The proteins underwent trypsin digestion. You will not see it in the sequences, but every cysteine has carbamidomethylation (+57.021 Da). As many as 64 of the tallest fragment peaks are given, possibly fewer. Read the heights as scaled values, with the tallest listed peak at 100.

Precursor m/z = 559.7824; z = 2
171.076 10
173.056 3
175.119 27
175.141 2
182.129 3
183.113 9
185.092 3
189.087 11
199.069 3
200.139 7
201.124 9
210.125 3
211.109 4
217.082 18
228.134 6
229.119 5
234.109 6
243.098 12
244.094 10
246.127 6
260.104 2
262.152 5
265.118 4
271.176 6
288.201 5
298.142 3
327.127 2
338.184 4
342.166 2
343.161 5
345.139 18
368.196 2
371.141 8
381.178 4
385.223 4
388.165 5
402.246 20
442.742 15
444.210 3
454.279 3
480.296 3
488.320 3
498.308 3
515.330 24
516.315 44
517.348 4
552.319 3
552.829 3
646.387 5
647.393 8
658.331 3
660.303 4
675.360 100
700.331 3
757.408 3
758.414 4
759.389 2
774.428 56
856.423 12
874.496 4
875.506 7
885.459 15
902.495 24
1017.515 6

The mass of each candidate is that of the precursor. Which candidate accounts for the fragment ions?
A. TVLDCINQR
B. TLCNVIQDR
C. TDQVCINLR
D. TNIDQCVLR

C = TDQVCINLR. Matched b and y ions by option: 3 for A, 2 for B, 12 for C and 6 for D.

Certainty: 99%
Marked peaks:
y5: 675.360
y6: 774.428
y1: 175.119
y7: 902.495
y4: 515.330
y3: 402.246
b3: 345.139
b2: 217.082
y7-NH3: 885.459
a2: 189.087
int. DQ: 244.094
int. QV-CO: 200.139
y8: 1017.515
y2-NH3: 271.176
int. QV: 228.134
int. DQV: 343.161
y2: 288.201
int. QVC: 388.165
y3-NH3: 385.223
y5²⁺: 338.184
y5-NH3: 658.331
b4: 444.210
y6-NH3: 757.408
b2-H2O: 199.069
y4-NH3: 498.308
b3-H2O: 327.127